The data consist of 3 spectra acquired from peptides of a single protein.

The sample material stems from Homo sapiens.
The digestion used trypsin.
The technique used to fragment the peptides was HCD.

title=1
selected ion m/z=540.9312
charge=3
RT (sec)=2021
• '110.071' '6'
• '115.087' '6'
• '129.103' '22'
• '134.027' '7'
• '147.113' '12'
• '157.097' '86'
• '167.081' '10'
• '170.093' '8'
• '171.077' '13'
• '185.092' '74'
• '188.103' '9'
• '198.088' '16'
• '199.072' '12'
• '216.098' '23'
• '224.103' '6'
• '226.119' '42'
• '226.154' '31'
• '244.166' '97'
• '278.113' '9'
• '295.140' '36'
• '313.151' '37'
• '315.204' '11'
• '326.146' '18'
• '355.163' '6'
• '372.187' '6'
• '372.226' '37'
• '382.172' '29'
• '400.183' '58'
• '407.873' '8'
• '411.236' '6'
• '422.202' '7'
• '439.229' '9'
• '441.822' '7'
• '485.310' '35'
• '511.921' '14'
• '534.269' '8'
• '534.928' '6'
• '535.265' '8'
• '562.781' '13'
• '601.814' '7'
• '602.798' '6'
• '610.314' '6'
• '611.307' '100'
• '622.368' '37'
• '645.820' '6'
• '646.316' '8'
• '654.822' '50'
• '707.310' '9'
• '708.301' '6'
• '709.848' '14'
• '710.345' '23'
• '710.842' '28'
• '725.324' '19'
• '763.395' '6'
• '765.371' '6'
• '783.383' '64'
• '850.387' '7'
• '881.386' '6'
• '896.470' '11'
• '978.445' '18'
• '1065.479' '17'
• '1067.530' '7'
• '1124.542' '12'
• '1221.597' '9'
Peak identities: y1 +K at 147.113, y2 +P at 244.166, y3 +A at 315.204, y4 +G at 372.226, y5 +L at 485.310, y6 +H at 622.368, y10 at 1067.530, y10²⁺ at 534.269, y11²⁺ +G at 562.781, y12 +P at 1221.597, y12²⁺ at 611.307, y13²⁺ +S at 654.822, y15³⁺ +PQ at 511.921, b2 +SP at 185.092, b3 +Q at 313.151, b4 +S at 400.183, y1-H2O at 129.103, y2-H2O at 226.154, y7-NH3 at 765.371, y12-NH3²⁺ at 602.798, y13-H2O²⁺ at 645.820, y13-NH3²⁺ at 646.316, y14-H2O²⁺ at 709.848, y14-NH3²⁺ at 710.345, b2-H2O at 167.081, b3-H2O at 295.140, b4-H2O at 382.172, b8-H2O at 708.301, a2 at 157.097, a4 at 372.187, prec-H2O³⁺ at 534.928, internal-QS-CO at 188.103, internal-QS-H2O at 198.088, internal-QS at 216.098, internal-PQ at 226.119, imm(H) at 110.071, prec-H2O³⁺ M+1 at 535.265, y14-NH3²⁺ M+1 at 710.842
Best candidate: SPQSPGGN[Deamidated]IC[Carbamidomethyl]HLGAPK
Chance of being right: 0.98

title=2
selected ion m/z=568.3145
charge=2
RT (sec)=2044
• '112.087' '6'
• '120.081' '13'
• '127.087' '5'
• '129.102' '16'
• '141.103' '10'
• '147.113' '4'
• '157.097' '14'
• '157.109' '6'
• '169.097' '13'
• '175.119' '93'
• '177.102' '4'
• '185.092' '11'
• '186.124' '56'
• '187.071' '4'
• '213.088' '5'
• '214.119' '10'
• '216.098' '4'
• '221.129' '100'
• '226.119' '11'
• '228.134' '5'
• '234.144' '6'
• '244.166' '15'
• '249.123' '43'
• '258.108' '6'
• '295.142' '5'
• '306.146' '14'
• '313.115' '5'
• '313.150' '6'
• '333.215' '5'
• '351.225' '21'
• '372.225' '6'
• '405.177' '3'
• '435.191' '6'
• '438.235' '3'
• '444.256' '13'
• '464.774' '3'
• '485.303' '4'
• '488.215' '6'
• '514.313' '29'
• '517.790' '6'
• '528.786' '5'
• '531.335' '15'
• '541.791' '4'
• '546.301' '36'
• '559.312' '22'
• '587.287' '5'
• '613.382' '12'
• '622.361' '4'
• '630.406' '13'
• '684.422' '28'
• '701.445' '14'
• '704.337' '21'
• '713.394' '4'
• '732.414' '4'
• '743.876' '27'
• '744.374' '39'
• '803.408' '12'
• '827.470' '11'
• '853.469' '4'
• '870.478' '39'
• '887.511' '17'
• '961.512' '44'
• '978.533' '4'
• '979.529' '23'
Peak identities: y1 +R at 175.119, y4 +SLR at 531.335, y5 +V at 630.406, y6 +A at 701.445, y6²⁺ at 351.225, y8 +GQ[Deamidated] at 887.511, y8²⁺ at 444.256, y9²⁺ +F at 517.790, b2 +TF at 249.123, b3 +G at 306.146, b4 +Q[Deamidated] at 435.191, b9 at 961.512, y1-H2O at 157.109, y4-NH3 at 514.313, y5-NH3 at 613.382, y6-NH3 at 684.422, y8-NH3 at 870.478, b5-H2O at 488.215, b6-H2O at 587.287, a2 at 221.129, prec-H2O²⁺ at 559.312, internal-GQ[Deamidated] at 187.071, internal-GQ[Deamidated]A at 258.108, internal-FGQ[Deamidated]A at 405.177, imm(R-NH3) at 112.087, imm(F) at 120.081
Best candidate: TFGQ[Deamidated]AVSLRR
Chance of being right: 0.99

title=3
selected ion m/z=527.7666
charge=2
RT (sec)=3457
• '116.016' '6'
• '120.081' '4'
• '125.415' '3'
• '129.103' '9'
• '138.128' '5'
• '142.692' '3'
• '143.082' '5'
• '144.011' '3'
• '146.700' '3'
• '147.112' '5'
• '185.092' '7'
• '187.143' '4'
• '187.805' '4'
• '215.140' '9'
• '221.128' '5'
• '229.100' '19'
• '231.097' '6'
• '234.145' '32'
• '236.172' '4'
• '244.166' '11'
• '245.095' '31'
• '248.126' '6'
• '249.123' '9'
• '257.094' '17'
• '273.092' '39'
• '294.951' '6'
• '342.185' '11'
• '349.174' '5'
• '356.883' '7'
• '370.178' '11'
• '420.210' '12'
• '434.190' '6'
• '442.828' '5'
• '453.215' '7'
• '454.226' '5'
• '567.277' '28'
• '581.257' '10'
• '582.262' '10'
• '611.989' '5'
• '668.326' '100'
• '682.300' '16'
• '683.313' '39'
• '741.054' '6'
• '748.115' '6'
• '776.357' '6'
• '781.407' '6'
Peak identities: y1 +K at 147.112, y2 +S at 234.145, y3 +D at 349.174, y4 +A at 420.210, y5 +F at 567.277, y6 +T at 668.326, y7 +I at 781.407, y1-H2O at 129.103, imm(F) at 120.081
Best candidate: C[Carbamidomethyl]LITFADSK
Chance of being right: 0.99

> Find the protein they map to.
Zinc finger protein 576 (ZNF576, Q9H609).

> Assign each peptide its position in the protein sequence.
SPQSPGGNICHLGAPK (20-35), CLITFADSK (39-47), TFGQAVSLRR (120-129).

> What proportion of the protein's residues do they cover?
Covered residues: 35/170 (21%).